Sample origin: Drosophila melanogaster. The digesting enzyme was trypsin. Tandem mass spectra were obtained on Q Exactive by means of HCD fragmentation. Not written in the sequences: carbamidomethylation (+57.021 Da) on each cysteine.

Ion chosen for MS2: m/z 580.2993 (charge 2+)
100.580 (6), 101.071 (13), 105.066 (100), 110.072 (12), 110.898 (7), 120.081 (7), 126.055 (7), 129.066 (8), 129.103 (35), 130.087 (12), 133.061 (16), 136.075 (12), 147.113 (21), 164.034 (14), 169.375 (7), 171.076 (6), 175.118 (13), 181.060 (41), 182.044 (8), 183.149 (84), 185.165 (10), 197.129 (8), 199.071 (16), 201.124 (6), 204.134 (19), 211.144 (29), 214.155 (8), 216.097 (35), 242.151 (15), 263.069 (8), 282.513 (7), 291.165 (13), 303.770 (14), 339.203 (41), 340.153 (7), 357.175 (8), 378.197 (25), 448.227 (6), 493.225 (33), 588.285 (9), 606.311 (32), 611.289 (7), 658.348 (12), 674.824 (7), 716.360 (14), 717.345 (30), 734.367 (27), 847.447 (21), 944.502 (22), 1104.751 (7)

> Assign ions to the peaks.
ion	m/z
Q immonium	101.071
y1-18	129.103
y1-17	130.087
y1	147.113
b2-17	199.071
y2	204.134
b2	216.097
y3	291.165
internal QPI	339.203
internal QID	357.175
y4	378.197
y5	493.225
y6	606.311
y7-18	716.360
y7-17	717.345
y7	734.367
y8	847.447
y9	944.502

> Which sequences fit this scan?
SQPIQIDSSGK [almost certain]

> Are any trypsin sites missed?
No.

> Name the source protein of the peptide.
Phosphatidylinositol 5-phosphate 4-kinase, isoform A (PIP4K, Q8SXX1), residues 117 to 127.